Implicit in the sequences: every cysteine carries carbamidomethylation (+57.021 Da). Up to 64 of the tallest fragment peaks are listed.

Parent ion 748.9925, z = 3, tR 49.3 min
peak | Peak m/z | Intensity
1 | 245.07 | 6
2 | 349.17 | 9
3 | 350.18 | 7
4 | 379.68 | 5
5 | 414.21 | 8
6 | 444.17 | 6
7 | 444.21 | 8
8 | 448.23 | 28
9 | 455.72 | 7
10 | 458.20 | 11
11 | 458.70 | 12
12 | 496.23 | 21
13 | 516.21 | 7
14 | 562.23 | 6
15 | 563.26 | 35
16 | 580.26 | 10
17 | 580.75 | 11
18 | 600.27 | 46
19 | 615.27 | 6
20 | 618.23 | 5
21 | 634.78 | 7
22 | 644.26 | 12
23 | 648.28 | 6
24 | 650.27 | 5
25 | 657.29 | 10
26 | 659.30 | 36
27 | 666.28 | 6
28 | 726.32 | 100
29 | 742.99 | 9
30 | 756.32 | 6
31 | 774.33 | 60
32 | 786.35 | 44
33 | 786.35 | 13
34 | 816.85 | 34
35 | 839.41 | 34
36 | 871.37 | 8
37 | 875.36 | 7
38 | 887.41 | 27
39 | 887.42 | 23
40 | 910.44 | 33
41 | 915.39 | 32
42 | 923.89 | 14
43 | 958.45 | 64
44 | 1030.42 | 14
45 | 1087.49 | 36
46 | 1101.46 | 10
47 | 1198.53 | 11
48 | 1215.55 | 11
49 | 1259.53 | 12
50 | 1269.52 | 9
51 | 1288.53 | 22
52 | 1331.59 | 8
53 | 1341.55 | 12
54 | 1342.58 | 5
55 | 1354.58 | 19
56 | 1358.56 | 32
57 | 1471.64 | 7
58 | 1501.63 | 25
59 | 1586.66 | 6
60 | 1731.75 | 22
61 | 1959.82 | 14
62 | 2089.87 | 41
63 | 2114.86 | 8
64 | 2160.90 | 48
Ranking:
  GRAEGEWEDQEALDYFSDK: 0.99
Monoisotopic mass: 2243.9607 Da
Precursor mass error: -2.2 ppm
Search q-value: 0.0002
Protein: Bcl-2-associated transcription factor 1 (BCLAF1, Q9NYF8)
Residues: 369-387
Taxon: Homo sapiens
Precursor neutral mass: 2243.956 Da
Order not fixed by the main ion series: G1-E4, G5-E6, S17-K19
Assigned peaks: 349.17 -> y3, 414.21 -> b4, 444.17 -> int. DQEA, 444.21 -> y7^2, 458.20 -> b8^2, 496.23 -> y4, 600.27 -> b6, 644.26 -> b11^2, 657.29 -> y11-NH3^2, 659.30 -> y5, 742.99 -> p-H2O^3, 756.32 -> y6-H2O, 774.33 -> y6, 786.35 -> b7, 875.36 -> b15^2, 887.42 -> y7, 915.39 -> b8, 958.45 -> y8, 1030.42 -> b9, 1087.49 -> y9, 1198.53 -> y10-NH3, 1215.55 -> y10, 1269.52 -> b11-H2O, 1341.55 -> b12-NH3, 1358.56 -> b12, 1471.64 -> b13, 1586.66 -> b14, 1731.75 -> b15-H2O

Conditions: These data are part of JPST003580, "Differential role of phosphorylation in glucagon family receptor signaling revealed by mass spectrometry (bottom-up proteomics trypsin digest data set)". The origin of the sample is Homo sapiens. The sample: strain: FreeStyle 293-F; material: cells; treatment: glucagon (1-29); dose: 1 µM; time: 10 min. Proteolysis was carried out with trypsin.